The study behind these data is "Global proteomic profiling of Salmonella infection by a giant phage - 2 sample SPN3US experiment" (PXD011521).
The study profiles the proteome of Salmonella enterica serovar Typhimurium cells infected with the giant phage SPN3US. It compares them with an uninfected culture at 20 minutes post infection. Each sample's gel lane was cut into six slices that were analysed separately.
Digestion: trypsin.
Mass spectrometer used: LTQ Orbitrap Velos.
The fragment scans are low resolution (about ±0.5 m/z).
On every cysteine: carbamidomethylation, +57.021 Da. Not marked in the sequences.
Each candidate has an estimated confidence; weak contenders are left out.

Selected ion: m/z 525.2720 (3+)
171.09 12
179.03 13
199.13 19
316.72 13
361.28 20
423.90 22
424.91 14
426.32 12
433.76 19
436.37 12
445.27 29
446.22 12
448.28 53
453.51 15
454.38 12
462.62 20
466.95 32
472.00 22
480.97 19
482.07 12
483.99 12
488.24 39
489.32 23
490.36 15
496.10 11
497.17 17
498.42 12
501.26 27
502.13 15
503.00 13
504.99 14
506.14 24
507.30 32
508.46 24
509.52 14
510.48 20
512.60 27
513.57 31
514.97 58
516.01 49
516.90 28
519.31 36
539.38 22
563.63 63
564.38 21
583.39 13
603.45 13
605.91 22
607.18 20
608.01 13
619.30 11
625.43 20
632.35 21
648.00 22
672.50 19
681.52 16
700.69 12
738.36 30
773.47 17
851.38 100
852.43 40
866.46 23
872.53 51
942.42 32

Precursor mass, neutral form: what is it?
Neutral mass = 3 × (m/z − 1.00728) = 1572.794 Da.

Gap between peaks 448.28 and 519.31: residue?
The observed gap, 71.03, agrees with the residue mass of alanine (A), 71.04.

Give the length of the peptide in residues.
It has 15 residues.

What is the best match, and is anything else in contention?
IVDNINDSALASVSR, 90%

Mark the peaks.
563.63 = b11++, 448.28 = y4, 519.31 = y5, 942.42 = b9, 501.26 = y5-H2O or y10-H2O++, 472.00 = b9++, 632.35 = y6, 510.48 = y10++, 361.28 = y3, 681.52 = y13++, 453.51 = y9++, 700.69 = b14++, 436.37 = b8++

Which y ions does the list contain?
y3, y4, y5, y6, y9, y10 and y13.

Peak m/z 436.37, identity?
The peak at m/z 436.37 comes from b8++, that is, the first 8 residues (IVDNINDS), charge 2+.